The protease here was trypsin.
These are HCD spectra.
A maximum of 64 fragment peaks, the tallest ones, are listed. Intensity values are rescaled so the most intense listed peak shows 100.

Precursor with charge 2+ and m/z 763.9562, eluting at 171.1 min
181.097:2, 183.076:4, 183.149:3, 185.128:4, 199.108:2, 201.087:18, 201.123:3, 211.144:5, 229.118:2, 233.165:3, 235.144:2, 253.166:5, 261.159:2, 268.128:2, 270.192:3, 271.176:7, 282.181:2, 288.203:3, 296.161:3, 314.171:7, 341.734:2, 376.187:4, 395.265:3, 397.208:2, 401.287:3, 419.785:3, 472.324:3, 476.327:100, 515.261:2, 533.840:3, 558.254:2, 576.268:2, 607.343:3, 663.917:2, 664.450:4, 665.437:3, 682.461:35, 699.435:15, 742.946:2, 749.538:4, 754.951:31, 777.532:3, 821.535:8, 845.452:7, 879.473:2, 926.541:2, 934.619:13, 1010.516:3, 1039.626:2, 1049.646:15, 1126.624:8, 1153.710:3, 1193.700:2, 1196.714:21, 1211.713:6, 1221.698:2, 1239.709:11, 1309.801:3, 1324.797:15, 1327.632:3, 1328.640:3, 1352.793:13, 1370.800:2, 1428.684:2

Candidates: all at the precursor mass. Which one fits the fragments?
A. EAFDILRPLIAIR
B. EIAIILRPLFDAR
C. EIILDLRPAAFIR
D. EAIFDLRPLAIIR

Choice D (EAIFDLRPLAIIR). Counting the matched b and y ions gives 13 for A, 3 for B, 4 for C and 17 for D.

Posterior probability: 0.99
Matched peaks:
b2-H2O 183.076
PL-CO internal 183.149
AI internal 185.128
b2 201.087
DL-CO internal 201.123
PL internal 211.144
DL internal 229.118
IF-CO internal 233.165
IF internal 261.159
y2-H2O 270.192
y2-NH3 271.176
PLA internal 282.181
y2 288.203
b3-H2O 296.161
b3 314.171
y6++ 341.734
IFD internal 376.187
PLAI internal 395.265
y3 401.287
y7++ 419.785
y4 472.324
y8++ 476.327
y9++ 533.840
b5-H2O 558.254
b5 576.268
y11++ 663.917
y6-NH3 665.437
y6 682.461
y12++ 699.435
prec-H2O++ 754.951
y7-NH3 821.535
b7 845.452
y8-NH3 934.619
y9-NH3 1049.646
b10 1126.624
y10-NH3 1196.714
a11 1211.713
b11-H2O 1221.698
b11 1239.709
y11-NH3 1309.801
a12 1324.797
b12 1352.793